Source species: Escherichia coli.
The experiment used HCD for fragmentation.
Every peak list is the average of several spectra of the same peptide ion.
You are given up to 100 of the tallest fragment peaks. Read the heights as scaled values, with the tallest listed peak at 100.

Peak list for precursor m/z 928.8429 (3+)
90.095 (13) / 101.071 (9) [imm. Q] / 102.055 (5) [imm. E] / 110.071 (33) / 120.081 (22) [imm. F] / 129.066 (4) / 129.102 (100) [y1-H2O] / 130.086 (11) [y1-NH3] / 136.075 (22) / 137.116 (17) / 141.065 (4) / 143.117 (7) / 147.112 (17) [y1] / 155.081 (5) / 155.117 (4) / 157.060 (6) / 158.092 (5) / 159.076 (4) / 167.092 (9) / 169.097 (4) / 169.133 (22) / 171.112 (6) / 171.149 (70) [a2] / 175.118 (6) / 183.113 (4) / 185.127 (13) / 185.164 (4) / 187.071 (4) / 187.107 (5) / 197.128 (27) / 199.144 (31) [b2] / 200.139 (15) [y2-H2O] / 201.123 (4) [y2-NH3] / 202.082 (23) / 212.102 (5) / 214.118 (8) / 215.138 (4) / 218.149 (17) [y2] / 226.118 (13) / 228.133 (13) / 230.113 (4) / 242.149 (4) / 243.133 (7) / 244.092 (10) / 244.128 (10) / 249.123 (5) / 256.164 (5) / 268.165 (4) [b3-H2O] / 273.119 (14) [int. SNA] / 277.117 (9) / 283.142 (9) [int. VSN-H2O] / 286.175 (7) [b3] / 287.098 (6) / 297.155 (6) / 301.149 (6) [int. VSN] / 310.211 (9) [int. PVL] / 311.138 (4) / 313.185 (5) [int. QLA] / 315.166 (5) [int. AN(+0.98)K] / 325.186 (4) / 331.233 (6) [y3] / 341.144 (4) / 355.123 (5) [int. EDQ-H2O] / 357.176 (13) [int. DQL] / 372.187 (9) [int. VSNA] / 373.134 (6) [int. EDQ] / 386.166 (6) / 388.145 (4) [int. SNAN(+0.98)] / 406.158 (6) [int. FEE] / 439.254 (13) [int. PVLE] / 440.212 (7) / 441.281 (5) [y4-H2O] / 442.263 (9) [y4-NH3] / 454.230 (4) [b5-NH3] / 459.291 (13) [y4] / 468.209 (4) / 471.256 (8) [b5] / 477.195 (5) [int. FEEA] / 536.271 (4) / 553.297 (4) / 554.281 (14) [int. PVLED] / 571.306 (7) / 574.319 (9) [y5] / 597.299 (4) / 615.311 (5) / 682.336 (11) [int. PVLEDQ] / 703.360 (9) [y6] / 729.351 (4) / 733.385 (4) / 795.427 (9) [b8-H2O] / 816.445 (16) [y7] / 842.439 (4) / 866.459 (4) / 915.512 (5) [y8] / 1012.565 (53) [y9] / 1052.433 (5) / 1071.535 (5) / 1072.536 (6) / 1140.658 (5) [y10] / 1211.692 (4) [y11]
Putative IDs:
#1 VVSNAN(+0.98)KVNLKFEEAKPVLEDQLAK	possible, 60%
#2 VVSNANKVN(+0.98)LKFEEAKPVLEDQLAK	unlikely, 35%
#3 VVSN(+0.98)ANKVNLKFEEAKPVLEDQLAK	unlikely, 5%
Taxon: Escherichia coli